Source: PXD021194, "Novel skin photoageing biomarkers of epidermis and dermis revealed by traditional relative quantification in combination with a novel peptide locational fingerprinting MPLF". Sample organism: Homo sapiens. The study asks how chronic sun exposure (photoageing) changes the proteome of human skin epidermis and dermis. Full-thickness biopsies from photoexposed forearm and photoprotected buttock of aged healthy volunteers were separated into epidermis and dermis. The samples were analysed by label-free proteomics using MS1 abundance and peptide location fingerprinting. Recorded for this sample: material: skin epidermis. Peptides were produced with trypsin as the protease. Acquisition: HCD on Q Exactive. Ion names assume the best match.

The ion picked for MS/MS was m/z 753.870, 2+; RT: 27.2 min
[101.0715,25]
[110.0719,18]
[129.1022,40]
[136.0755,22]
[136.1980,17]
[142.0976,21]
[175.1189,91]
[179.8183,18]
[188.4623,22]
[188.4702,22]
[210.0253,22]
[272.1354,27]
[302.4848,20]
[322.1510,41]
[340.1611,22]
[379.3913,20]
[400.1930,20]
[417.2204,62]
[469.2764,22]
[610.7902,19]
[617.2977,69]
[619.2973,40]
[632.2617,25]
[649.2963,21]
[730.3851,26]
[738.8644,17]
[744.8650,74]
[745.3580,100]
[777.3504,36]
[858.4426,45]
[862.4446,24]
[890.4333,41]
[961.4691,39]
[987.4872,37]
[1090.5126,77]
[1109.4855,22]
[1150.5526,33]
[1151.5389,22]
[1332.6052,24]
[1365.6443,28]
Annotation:
- y1, 175.1189
- y3, 417.2204
- y5, 617.2977
- y6, 730.3851
- y9, 1151.5389
- b6, 777.3504
- b7, 890.4333
- b8, 961.4691
- b9, 1090.5126
- b11, 1332.6052
- y2-NH3, 272.1354
- y3-NH3, 400.1930
- a7, 862.4446
- precursor-H2O++, 744.8650
- precursor-NH3++, 745.3580
- immonium Q, 101.0715
- immonium Y, 136.0755
Putative peptide: RAQYEELAEQNR [near certain, 99%]
Modifications: none | Matched intensity: 57% | Bonds covered: 6 of 11 | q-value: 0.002 | Protein match: Keratin, type I cytoskeletal 24 (KRT24, Q2M2I5) | Protein positions: 318-329 | Organism: Homo sapiens | Termini: one end was not made by the enzyme | Order taken from the database: R1-Q3, Y4-E6, Q10-N11